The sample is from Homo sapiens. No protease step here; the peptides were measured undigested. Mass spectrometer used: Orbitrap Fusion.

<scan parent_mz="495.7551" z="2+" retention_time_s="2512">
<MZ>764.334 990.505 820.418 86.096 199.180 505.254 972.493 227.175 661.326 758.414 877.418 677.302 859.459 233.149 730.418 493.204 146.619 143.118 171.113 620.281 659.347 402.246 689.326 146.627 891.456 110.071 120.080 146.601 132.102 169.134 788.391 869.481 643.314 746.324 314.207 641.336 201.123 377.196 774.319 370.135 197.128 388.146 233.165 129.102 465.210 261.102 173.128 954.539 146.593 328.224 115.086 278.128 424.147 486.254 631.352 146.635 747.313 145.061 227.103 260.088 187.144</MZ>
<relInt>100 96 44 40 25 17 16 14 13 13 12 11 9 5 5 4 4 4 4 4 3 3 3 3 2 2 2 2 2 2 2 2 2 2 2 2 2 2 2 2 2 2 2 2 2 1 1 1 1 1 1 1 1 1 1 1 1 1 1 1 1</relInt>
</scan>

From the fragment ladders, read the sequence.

The neutral mass of the precursor (m/z 495.7551, 2+) is 989.496 Da.

Beginning at water plus a proton (19.018), read the y ions from the C-terminus:
y2 278.128: +259.110 = a gap (could be C + R, or M + Q, in either order)
y3 377.196: +99.068 = V
y? 505.254: +128.058 = a gap (could be Q, or A + G, in either order)
y? 620.281: +115.027 = D
y? 677.302: +57.021 = G
y? 764.334: +87.032 = S
y? 877.418: +113.084 = L/I
Final y -> MH+: 113.08 = L/I

b ladder, starting at 1.007 for a proton, read from the N-terminus:
b2 227.175: +226.168 = a mass that would fit L/I + L/I
b3 314.207: +87.032 = S
b5 486.254: +172.047 = a gap (could be D + G, in either order)
b? 869.481: +383.227 = an unassigned stretch
Delta mass, final b ion to full peptide (MH+ minus water): 103.01 = C

Given the precursor mass, the b ion at 869.481 and the y ion at 278.128 break bonds that are 156.10 apart: R

The steps fix LLSGD{128.058}VRC, where a mass stands for residues that they leave open. L is written for L/I.

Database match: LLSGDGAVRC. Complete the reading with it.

128.058: GA, 128.059 by calculation
Peptide mass: 989.496 Da (calculated).

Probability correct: 99%
Annotation: 86.096 imm. L/I | 143.118 AV-CO internal | 145.061 SG internal | 171.113 AV internal | 173.128 LS-CO internal | 199.180 a2+ | 201.123 LS internal | 227.175 b2+ | 260.088 SGD internal | 261.102 y2-NH3+ | 278.128 y2+ | 314.207 b3+ | 377.196 y3+ | 486.254 b5+ | 505.254 y5+ | 620.281 y6+ | 677.302 y7+ | 746.324 y8-H2O+ | 747.313 y8-NH3+ | 764.334 y8+ | 869.481 b9+ | 877.418 y9+ | 990.505 parent+